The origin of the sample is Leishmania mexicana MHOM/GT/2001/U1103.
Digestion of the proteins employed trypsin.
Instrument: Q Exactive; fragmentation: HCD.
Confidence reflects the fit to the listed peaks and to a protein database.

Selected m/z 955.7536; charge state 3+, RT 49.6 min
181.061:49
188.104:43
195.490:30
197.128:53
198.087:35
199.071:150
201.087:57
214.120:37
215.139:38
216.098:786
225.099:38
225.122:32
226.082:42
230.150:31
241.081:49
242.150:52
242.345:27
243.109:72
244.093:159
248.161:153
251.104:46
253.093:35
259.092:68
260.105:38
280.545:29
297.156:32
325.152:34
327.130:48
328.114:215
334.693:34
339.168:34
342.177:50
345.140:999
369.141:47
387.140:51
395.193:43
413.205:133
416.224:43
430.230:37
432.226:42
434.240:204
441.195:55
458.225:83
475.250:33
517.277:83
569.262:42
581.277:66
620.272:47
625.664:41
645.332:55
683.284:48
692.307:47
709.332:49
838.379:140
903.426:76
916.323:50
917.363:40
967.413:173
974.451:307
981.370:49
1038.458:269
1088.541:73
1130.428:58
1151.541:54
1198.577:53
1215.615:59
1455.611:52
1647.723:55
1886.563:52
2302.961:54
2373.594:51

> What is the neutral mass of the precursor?
Computed: 2864.239 Da. Method: (m/z − 1.00728) × 3.

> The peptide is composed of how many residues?
It has 24 residues.

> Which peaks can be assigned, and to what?
y2 +TK 248.16
y3 +W 434.24
y4 +M[Oxidation] 581.28
y5 +Q 709.33
y6 +E 838.38
y7 +E 967.41
y8 +A 1038.46
y9 +I 1151.54
b2 +TN 216.10
b3 +E 345.14
b4 +I 458.23
b13 1455.61
y2-H2O 230.15
y3-H2O 416.22
y4-CH4SO 517.28
y5-CH4SO 645.33
y5-NH3 692.31
y7-CH4SO 903.43
y8-CH4SO 974.45
y14-CH4SO 1647.72
b2-H2O 198.09
b2-NH3 199.07
b3-H2O 327.13
b3-NH3 328.11
b4-NH3 441.20
b5-NH3 569.26
a2 188.10
a4 430.23
int(AE) 201.09
int(NV) 214.12
int(HD-CO) 225.10
int(NE-H2O) 226.08
int(EE-H2O) 241.08
int(IQ) 242.15
int(QN) 243.11
int(NE) 244.09
int(HD) 253.09
int(EE) 259.09
int(MQ) 260.11
int(QNV) 342.18

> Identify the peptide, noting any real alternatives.
TNEIQNVAM[Oxidation]HDGEMQIAEEQM[Oxidation]WTK (confidence 0.85); else TNEIQNVAMHDGEM[Oxidation]QIAEEQM[Oxidation]WTK (confidence 0.10)
Same sequence; the site is what is uncertain.